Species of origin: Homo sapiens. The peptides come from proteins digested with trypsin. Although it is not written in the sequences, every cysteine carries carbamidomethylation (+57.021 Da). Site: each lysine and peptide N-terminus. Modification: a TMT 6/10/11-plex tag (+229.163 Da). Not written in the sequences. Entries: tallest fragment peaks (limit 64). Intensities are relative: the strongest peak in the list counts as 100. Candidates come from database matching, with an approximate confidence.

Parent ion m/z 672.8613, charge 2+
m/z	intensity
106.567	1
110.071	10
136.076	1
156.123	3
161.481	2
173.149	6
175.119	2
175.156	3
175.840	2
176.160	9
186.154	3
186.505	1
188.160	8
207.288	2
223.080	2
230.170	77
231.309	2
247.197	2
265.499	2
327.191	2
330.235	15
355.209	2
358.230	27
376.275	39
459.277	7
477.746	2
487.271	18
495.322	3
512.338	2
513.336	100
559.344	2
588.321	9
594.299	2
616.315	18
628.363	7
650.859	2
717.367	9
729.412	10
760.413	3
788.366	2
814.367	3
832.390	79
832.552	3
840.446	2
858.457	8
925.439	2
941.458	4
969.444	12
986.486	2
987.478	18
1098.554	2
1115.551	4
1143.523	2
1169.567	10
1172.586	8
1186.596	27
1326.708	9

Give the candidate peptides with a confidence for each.
1. QEETDHK	confident

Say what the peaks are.
* 110.071 = imm H
* 230.170 = cleaved tag
* 330.235 = a1
* 358.230 = b1
* 376.275 = y1
* 459.277 = a2
* 487.271 = b2
* 495.322 = y2-H2O
* 513.336 = y2
* 588.321 = a3
* 616.315 = b3
* 628.363 = y3
* 717.367 = b4
* 729.412 = y4
* 832.390 = b5
* 840.446 = y5-H2O
* 858.457 = y5
* 941.458 = a6
* 969.444 = b6